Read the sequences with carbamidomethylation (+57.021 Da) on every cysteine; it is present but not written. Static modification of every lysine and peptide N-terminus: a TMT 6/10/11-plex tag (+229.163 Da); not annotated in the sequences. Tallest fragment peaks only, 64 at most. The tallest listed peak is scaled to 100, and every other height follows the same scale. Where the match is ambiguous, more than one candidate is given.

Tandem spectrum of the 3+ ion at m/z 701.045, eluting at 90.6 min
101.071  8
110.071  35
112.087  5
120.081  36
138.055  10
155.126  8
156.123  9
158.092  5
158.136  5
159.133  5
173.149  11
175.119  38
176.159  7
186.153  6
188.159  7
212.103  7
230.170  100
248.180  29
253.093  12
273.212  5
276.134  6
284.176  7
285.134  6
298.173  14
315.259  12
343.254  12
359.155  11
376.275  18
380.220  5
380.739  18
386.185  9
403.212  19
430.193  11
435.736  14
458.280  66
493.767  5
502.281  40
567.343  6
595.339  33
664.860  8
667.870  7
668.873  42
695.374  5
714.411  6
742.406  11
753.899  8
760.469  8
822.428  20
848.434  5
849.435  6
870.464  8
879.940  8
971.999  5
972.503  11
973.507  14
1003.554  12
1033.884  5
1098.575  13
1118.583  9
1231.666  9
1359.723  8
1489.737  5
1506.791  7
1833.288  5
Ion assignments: 175.119 y1 +R | 403.212 y3 +PM | 760.469 y4 +K | 380.739 y4^2 | 1003.554 y6 +NE | 502.281 y6^2 | 1118.583 y7 +D | 1231.666 y8 +L | 1359.723 y9 +Q | 1506.791 y10 +F | 753.899 y10^2 | 822.428 y11^2 +H | 879.940 y12^2 +D | 343.254 b1 +I | 458.280 b2 +D | 595.339 b3 +H | 298.173 b3^2 | 742.406 b4 +F | 870.464 b5 +Q | 435.736 b5^2 | 1098.575 b7 +LD | 158.092 y1-NH3 | 386.185 y3-NH3 | 493.767 y6-NH3^2 | 315.259 a1 | 567.343 a3 | 714.411 a4 | 695.374 prec-NH3^3 | 253.093 internal DH | 276.134 internal FQ | 285.134 internal HF | 101.071 imm. Q | 110.071 imm. H | 112.087 imm. R-NH3 | 120.081 imm. F | 230.170 cleaved tag
Interpretation: IDHFQLDNEKPMR - firm, 99%
Mods: only the fixed ones | Molecular formula: C87[13C]8H151N23[15N]2O26S | Monoisotopic mass: 2100.1192 Da | Explained intensity: 70% | Source protein: Coiled-coil domain-containing protein 80 (Ccdc80, Q8R2G6) | Protein positions: 672-684 | Protein's organism: Mus musculus | Order not fixed by the main ion series: N8-E9, P11-M12

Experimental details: Origin (species): Mus musculus. Conditions of this sample: material: primary lung fibroblasts; tmt channels: control, hypoosmotic, hyperosmotic, low temperature, high temperature (duplicates) mixed in one run. Cleavage enzyme: trypsin. These are HCD spectra acquired on Q Exactive.